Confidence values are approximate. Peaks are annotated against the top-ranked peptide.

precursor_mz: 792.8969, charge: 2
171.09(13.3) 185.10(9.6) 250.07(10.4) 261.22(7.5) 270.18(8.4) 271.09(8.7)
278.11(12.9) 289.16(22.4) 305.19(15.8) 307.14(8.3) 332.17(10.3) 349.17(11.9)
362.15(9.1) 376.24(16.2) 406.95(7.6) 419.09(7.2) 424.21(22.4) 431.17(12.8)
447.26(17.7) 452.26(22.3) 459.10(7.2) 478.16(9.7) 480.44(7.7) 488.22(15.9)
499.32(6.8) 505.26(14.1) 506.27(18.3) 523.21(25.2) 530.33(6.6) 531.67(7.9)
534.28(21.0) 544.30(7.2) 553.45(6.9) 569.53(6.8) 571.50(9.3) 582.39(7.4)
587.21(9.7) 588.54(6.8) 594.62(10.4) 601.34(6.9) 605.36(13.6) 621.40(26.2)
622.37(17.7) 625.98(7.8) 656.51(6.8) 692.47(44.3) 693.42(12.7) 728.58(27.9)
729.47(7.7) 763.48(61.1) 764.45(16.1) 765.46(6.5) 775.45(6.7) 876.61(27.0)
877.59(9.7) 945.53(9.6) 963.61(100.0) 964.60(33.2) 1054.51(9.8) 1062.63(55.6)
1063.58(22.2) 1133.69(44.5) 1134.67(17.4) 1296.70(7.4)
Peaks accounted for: 305.19 y3, 376.24 y4, 447.26 y5, 534.28 y6, 621.40 y7, 692.47 y8, 763.48 y9, 876.61 y10, 963.61 y11, 1062.63 y12, 1133.69 y13, 1296.70 y14, 289.16 b3, 452.26 b4, 523.21 b5, 622.37 b6, 945.53 y11-H2O, 271.09 b3-H2O, 505.26 b5-H2O, 506.27 b5-NH3, 605.36 b6-NH3, 261.22 a3, 424.21 a4, 693.42 y8+i, 764.45 y9+i, 877.59 y10+i, 1063.58 y12+i, 1134.67 y13+i
Sequences that fit: {"SSNYAVSLAASSAAGTK": "secure"}
Monoisotopic mass: 1583.7791 Da | Bond coverage: 12 of 16 | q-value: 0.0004 | Stretches of unproven order: S1-N3, G15-K17

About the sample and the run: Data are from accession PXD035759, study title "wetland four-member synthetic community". A four-species synthetic wetland community (cellulolytic fermenter, sulfate reducer, hydrogenotrophic and acetoclastic methanogens) was grown on cellulose for 7 days, with or without daily sulfate addition, to study cross-feeding and the response to sulfate intrusion. Protease used: trypsin. Mass spectrometer: LTQ Orbitrap Elite. Fragmentation method: HCD. Fragment m/z values are accurate only to about 0.5.